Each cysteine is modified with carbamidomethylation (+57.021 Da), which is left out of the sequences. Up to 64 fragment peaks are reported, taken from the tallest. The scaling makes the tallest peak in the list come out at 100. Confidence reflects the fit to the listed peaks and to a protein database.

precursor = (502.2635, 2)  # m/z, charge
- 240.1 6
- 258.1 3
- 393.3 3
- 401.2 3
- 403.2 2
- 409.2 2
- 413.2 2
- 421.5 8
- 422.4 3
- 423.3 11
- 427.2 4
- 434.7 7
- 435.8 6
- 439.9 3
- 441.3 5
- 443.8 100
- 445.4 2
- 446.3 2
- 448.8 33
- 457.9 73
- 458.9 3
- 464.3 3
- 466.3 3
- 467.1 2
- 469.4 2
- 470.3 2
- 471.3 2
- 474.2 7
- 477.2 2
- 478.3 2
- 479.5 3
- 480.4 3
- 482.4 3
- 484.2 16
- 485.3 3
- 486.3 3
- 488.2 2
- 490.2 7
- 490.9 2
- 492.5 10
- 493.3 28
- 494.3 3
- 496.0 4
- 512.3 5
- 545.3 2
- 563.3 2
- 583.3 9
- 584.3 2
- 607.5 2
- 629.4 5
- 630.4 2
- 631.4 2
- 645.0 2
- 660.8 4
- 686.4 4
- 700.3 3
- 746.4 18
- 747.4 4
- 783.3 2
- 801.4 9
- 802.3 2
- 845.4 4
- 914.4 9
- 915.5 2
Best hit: ASVYAAHTLA, 0.99
Termini: one end was not made by the enzyme
Order taken from the database: A1-S2
What each peak is: 441.3 = y4 | 512.3 = y5 | 583.3 = y6 | 746.4 = y7 | 845.4 = y8 | 258.1 = b3 | 563.3 = b6 | 700.3 = b7 | 801.4 = b8 | 914.4 = b9 | 240.1 = b3-H2O | 403.2 = b4-H2O | 474.2 = b5-H2O | 545.3 = b6-H2O | 783.3 = b8-H2O | 448.8 = b9-H2O^2 | 393.3 = a4 | 423.3 = y8^2 or y4-H2O | 457.9 = b9^2 or y9-H2O^2 | 493.3 = precursor-H2O^2 | 584.3 = y6 iso1 | 747.4 = y7 iso1 | 802.3 = b8 iso1 | 915.5 = b9 iso1

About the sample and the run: The sample: run type: standard; material: synthetic tryptic peptide pool. Spectra from Orbitrap Fusion ETD, fragmentation method CID. Fragment tolerance: 0.5 m/z. No biological sample was used; the peptides were synthesised.